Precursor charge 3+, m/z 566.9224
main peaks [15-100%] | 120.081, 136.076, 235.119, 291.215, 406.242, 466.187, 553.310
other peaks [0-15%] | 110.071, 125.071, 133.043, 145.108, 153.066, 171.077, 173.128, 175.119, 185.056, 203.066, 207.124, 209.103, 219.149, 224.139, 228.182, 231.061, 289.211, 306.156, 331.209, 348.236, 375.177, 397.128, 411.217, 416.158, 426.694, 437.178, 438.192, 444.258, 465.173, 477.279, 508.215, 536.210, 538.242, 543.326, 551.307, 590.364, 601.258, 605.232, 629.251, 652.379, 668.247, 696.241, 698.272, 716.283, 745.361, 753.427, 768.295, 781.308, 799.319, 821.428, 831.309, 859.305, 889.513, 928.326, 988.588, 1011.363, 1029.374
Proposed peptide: DDPHAC[Carbamidomethyl]YSTVFDK[iTRAQ4plex]
Assignment confidence: very strong
Formula: C71[13C]3H107N18[15N]O25S
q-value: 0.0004
Protein: Albumin (ALB, P02769)
Position in protein: 387-399
Species: Bos taurus
Measured neutral mass: 1697.745 Da
Order taken from the database: P3-H4
Ions assigned:
y(1): 291.215
y(3): 553.310
y(2): 406.242
immonium F: 120.081
immonium Y: 136.076
int PH: 235.119
int PHAC[Carbamidomethyl]: 466.187
b(6): 696.241
b(5): 536.210
b(4): 465.173
whole tag: 145.108
int PHAC[Carbamidomethyl]Y: 629.251
y(4): 652.379
immonium H: 110.071
b(7): 859.305
int PHA: 306.156
a(4): 437.178
int PH-CO: 207.124
b(9)-H2O: 1029.374
b(8)-H2O: 928.326
b(2): 231.061
y(5): 753.427
a(2): 203.066
a(6): 668.247
int PHAC[Carbamidomethyl]YS: 716.283
a(7): 831.309
int HA: 209.103
a(5): 508.215
immonium C(cam): 133.043

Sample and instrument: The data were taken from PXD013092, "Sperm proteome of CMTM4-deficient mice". The material is from Mus musculus. Sample details: material: sperm; itraq mix: Cmtm4 knockout and wild type. The protein sample was treated with trypsin for digestion. Measurements were performed with Q Exactive as the instrument.